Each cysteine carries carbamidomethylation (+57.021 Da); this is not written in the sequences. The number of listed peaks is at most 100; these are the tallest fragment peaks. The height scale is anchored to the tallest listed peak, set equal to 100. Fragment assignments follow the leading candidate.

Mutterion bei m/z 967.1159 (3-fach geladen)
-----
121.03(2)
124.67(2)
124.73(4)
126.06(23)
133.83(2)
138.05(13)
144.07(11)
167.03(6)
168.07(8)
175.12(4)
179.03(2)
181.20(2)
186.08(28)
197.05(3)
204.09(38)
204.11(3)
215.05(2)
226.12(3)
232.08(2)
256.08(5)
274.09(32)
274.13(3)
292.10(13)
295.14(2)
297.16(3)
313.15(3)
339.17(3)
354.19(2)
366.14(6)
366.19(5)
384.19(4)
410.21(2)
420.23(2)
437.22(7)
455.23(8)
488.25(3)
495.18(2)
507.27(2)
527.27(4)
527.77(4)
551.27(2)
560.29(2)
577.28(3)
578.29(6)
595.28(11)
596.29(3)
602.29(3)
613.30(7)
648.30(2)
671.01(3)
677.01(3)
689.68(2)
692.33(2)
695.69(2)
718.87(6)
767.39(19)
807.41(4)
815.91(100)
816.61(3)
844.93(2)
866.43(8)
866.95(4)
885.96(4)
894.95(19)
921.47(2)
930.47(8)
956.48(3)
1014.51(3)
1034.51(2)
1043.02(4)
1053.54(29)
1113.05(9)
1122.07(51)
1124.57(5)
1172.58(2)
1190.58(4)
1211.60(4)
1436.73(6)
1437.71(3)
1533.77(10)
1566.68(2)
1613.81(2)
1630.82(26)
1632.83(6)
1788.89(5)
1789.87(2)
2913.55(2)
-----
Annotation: 175.12 y1; 488.25 y4; 602.29 y5; 956.48 y8; 1053.54 y9; 527.27 y9++; 1124.57 y10; 1211.60 y11; 718.87 y13++; 1533.77 y14; 767.39 y14++; 1630.82 y15; 815.91 y15++; 866.43 y16++; 1788.89 y17; 894.95 y17++; 930.47 y18++; 1014.51 y20++; 1043.02 y21++; 313.15 b4; 384.19 b5; 455.23 b6; 613.30 b8; 807.41 b10; 1190.58 b14; 1034.51 y21-NH3++; 295.14 b4-H2O; 437.22 b6-H2O; 595.28 b8-H2O; 692.33 b9-H2O; 1172.58 b14-H2O; 138.05 ox HexNAc fragment; 144.07 ox HexNAc fragment; 168.07 ox HexNAc-2H2O; 186.08 ox HexNAc-H2O; 204.09 ox HexNAc; 274.09 ox NeuAc-H2O; 292.10 ox NeuAc; 366.14 ox HexHexNAc; 1122.07 Y0++; 226.12 internal PQ; 297.16 internal GPAA; 420.23 internal PPPQ; 578.29 internal PPPQSA; 527.77 y9++ isotope
Candidate: ASGPAAGTPPPQSAPPKENPSER with O-linked sugar of composition HexNAc1Hex1NeuAc1 (+656.228 Da) (unlocalised)
Match confidence: highly likely, 90%
Observed mass: 2898.326 Da

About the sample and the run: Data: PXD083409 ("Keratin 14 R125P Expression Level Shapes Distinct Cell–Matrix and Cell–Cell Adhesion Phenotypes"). The sample comes from Homo sapiens. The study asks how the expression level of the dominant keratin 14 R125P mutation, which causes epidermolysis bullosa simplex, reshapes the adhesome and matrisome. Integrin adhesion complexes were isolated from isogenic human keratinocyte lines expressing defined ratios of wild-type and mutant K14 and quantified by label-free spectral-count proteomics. Experimental condition: material: integrin adhesion complexes from keratinocytes; time: 72 h culture; extract: DTBP-crosslinked integrin adhesion complex isolation, in-gel trypsin digestion. The digestion used trypsin. Instrument of acquisition: Q Exactive HF.